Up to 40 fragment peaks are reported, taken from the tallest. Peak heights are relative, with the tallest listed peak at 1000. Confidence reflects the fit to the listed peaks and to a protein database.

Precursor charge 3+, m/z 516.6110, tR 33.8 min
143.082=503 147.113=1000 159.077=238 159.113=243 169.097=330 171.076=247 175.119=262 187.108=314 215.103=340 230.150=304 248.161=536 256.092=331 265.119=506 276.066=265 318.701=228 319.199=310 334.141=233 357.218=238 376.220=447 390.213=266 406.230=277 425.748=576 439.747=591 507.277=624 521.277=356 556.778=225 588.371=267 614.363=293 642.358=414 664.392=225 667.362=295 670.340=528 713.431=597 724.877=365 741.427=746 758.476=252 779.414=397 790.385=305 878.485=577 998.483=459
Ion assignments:
y1+ +K	147.113
y2+ +T	248.161
y3+ +A	319.199
y4+ +S	406.230
y5+ +T	507.277
y6+ +Y	670.340
y12++	667.362
y13++ +D	724.877
b2+ +VD	215.103
b6+	642.358
b7+ +V	741.427
b8+ +H	878.485
b8++	439.747
b9++ +Y	521.277
y2-H2O+	230.150
a2+	187.108
a6+	614.363
a7+	713.431
internal SA	159.077
internal YT	265.119
Best candidate: VDALRSVHYTSATK [99%]
Chemical formula: C67H110N20O22
Mass error: +0.5 ppm
Matched intensity: 59%
Bond coverage: 10 of 13
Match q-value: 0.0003
Protein's organism: Equus caballus
Neutral mass: 1546.811 Da

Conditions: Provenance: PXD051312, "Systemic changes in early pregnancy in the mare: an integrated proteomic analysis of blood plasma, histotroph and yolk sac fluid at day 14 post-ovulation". Sample source (organism): Equus caballus. The protease used was trypsin. How were the ions fragmented? By HCD.